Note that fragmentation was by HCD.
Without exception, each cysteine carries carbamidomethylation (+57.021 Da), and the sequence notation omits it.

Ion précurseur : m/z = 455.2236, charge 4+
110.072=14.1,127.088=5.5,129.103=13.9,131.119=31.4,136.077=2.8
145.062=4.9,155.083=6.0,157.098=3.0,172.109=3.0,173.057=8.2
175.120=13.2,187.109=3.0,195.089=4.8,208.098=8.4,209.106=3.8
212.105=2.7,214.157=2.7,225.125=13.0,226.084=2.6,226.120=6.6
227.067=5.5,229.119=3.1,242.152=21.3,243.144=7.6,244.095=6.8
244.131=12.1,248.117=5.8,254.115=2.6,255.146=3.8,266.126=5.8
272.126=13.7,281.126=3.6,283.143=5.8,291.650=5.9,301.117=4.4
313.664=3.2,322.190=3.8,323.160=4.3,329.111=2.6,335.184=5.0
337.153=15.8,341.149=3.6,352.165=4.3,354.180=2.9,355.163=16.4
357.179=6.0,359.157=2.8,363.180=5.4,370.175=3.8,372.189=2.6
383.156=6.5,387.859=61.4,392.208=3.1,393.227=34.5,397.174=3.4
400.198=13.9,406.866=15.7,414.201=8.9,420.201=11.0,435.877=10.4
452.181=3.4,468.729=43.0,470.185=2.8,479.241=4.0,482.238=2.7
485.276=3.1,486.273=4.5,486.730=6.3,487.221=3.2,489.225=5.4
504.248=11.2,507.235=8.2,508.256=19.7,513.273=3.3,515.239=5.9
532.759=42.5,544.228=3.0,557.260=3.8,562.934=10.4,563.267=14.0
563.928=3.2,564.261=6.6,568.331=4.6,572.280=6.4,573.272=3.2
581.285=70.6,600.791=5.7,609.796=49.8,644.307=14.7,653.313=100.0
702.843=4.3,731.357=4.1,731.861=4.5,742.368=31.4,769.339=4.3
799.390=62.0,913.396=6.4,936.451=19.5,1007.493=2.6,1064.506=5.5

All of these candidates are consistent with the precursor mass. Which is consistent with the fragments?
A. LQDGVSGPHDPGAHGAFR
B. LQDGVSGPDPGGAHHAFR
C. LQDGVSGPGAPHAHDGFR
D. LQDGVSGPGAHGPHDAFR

The answer is D. Matched b and y ions stand at 17 for A, 17 for B, 21 for C and 26 for D.

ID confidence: near certain, 99%
Annotated peaks: 175.120 -> y_1 +R, 322.190 -> y_2 +F, 393.227 -> y_3 +A, 508.256 -> y_4 +D, 323.160 -> y_5(2+) +H, 742.368 -> y_6 +P, 799.390 -> y_7 +G, 400.198 -> y_7(2+), 936.451 -> y_8 +H, 468.729 -> y_8(2+), 1007.493 -> y_9 +A, 504.248 -> y_9(2+), 1064.506 -> y_10 +G, 532.759 -> y_10(2+), 581.285 -> y_11(2+) +P, 387.859 -> y_11(3+), 609.796 -> y_12(2+) +G, 406.866 -> y_12(3+), 653.313 -> y_13(2+) +S, 435.877 -> y_13(3+), 702.843 -> y_14(2+) +V, 731.357 -> y_15(2+) +G, 242.152 -> b_2 +LQ, 357.179 -> b_3 +D, 414.201 -> b_4 +G, 513.273 -> b_5 +V, 572.280 -> y_11-H2O(2+), 600.791 -> y_12-H2O(2+), 644.307 -> y_13-H2O(2+), 225.125 -> b_2-NH3, 397.174 -> b_4-NH3, 214.157 -> a_2, 485.276 -> a_5, 127.088 -> int GP-CO, 129.103 -> int GV-CO, 145.062 -> int SG, 155.083 -> int GP, 157.098 -> int GV, 173.057 -> int DG, 187.109 -> int VS, 195.089 -> int HG, 209.106 -> int AH, 212.105 -> int GPG, 226.120 -> int PGA, 244.095 -> int QD, 244.131 -> int GVS, 266.126 -> int GAH, 272.126 -> int DGV, 283.143 -> int GPGA, 301.117 -> int QDG, 359.157 -> int DGVS, 363.180 -> int PGAH, 420.201 -> int PGAHG, 110.072 -> immonium H, 731.861 -> y_15(2+) iso1